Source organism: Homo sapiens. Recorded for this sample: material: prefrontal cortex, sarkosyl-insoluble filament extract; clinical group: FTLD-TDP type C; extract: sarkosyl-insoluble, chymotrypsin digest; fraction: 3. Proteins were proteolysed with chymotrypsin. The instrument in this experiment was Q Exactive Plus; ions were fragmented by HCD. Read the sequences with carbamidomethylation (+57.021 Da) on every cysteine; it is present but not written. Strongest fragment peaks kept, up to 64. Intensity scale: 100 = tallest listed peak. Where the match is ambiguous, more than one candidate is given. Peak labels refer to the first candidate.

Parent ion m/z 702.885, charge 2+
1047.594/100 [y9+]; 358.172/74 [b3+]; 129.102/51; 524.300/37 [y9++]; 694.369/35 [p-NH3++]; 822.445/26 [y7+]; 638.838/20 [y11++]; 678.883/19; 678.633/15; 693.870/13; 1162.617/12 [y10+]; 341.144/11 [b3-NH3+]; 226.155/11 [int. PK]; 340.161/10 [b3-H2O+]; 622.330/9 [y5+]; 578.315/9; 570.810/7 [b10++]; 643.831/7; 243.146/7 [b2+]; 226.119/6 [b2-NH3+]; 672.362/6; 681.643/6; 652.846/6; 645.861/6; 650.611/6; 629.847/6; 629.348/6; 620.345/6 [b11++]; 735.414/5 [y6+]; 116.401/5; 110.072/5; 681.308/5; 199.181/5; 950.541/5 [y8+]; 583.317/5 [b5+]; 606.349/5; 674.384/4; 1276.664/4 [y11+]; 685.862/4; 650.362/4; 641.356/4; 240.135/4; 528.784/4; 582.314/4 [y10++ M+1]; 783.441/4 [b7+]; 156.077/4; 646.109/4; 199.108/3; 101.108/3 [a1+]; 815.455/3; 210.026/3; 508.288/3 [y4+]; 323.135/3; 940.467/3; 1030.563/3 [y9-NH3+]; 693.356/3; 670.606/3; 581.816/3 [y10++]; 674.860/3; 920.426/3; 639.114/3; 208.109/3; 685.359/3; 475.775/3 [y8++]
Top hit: KNDPKSINSRVF (almost certain)
Molecular formula: C61H101N19O19
Theoretical neutral mass: 1403.7521 Da
Bond coverage: 10 of 11
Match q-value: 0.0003
Precursor neutral mass: 1403.755 Da
Peptide ends: one end was not made by the enzyme
Stretches of unproven order: S9-R10